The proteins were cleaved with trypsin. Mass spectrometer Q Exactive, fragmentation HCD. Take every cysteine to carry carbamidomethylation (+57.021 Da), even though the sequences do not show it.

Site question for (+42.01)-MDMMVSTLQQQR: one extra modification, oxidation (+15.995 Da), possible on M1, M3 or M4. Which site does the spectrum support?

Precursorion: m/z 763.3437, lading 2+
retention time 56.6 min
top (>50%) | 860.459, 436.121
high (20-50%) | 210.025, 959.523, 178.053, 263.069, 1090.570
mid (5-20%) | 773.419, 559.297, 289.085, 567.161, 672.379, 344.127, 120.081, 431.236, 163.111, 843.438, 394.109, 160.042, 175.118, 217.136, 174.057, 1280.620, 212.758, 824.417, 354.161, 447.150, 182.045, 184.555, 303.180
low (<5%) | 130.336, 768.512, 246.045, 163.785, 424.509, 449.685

b3 at 436.121 and y9 at 1090.570: consistent with M3, not with M4. Compatible with b1 at 174.057 and b2 at 289.085: M3. Not compatible: M1. Site = M3; peptide = (+42.01)-MDM(+15.99)MVSTLQQQR.

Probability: 0.99
Assignments:
- b1, 174.06
- y1, 175.12
- internal DM(+15.99), 263.07
- b2, 289.09
- y2, 303.18
- internal DM(+15.99)M, 394.11
- y3, 431.24
- b3, 436.12
- y4, 559.30
- b4, 567.16
- y5, 672.38
- y6, 773.42
- y7-NH3, 843.44
- y7, 860.46
- y8, 959.52
- y9, 1090.57